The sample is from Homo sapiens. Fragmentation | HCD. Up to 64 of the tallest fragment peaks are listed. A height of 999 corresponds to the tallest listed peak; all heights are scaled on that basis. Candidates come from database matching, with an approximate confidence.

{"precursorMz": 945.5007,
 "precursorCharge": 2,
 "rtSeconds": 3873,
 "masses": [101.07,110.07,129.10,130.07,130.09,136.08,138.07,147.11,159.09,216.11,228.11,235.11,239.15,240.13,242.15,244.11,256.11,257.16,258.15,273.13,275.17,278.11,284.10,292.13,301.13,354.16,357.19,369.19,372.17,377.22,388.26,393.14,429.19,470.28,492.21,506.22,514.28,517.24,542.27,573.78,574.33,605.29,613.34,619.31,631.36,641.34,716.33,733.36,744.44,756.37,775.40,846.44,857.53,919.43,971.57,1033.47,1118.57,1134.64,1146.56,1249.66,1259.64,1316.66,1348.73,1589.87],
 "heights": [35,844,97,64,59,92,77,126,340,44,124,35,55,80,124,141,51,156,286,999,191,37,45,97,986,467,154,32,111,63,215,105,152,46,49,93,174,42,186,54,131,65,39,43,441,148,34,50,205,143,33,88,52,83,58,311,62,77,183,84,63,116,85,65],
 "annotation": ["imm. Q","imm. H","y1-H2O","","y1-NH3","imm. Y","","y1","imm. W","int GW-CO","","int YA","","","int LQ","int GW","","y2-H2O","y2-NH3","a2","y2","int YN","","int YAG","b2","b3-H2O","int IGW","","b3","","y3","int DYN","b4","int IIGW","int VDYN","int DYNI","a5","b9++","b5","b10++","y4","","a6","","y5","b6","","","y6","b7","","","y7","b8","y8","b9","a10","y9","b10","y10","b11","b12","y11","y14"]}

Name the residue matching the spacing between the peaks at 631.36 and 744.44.
A residue mass of 113.08, that of leucine or isoleucine (L/I), matches the observed gap of 113.08.

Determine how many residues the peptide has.
16 residues long.

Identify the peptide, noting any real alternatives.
{"HYAGIVDYNIIGWLQK": 0.99}

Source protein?
Myosin-7 (MYH7, P12883), residues 581 to 596.

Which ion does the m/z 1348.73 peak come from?
The annotation at m/z 1348.73 is y11, which stands for the last 11 residues (VDYNIIGWLQK), charge 1+.

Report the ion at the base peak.
mz=273.13; ion=a2; description=the first 2 residues (HY), charge 1+, minus CO

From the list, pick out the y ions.
y1, y2, y3, y4, y5, y6, y7, y8, y9, y10, y11 and y14.